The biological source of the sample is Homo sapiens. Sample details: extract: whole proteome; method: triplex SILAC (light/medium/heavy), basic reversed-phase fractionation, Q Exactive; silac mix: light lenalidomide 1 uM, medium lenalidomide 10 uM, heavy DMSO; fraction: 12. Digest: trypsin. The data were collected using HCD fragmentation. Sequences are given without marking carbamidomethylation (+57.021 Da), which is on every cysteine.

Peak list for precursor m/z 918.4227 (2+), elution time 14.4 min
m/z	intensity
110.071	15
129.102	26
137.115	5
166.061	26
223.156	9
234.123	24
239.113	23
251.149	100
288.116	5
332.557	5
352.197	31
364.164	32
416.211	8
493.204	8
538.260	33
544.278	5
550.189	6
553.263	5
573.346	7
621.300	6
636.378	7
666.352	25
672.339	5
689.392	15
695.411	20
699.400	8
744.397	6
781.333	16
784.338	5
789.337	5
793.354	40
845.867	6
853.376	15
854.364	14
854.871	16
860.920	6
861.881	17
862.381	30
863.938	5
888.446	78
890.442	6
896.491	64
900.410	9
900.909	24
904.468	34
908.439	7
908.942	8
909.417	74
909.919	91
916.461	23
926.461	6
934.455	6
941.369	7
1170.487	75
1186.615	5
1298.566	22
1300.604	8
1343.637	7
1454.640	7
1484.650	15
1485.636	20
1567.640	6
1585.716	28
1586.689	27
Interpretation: IHTGEKPYECKECGK (prob. 70%) / IHTGEKPYQ[Deamidated]CKECGK (prob. 20%)
The fragments do not clearly separate these candidates.
Observed mass: 1834.831 Da
Marked peaks (first sequence): 251.149 [b2]; 909.919 [parent-17^2]; 1170.487 [y9]; 909.417 [parent-18^2]; 793.354 [y13^2]; 538.260 [b5]; 364.164 [y3]; 352.197 [b3]; 862.381 [y14^2 isotope]; 129.102 [y1-18]; 666.352 [b6]; 239.113 [int. HT]; 1298.566 [y10]; 861.881 [y14^2]; 781.333 [y6]; 853.376 [y14-17^2]; 110.071 [imm(H)]; 1484.650 [y12]; 223.156 [a2]; 493.204 [y4]; 416.211 [int. TGEK]; 1343.637 [b11]; 621.300 [y5]; 926.461 [b8]; 784.338 [y13-18^2]; 288.116 [int. TGE]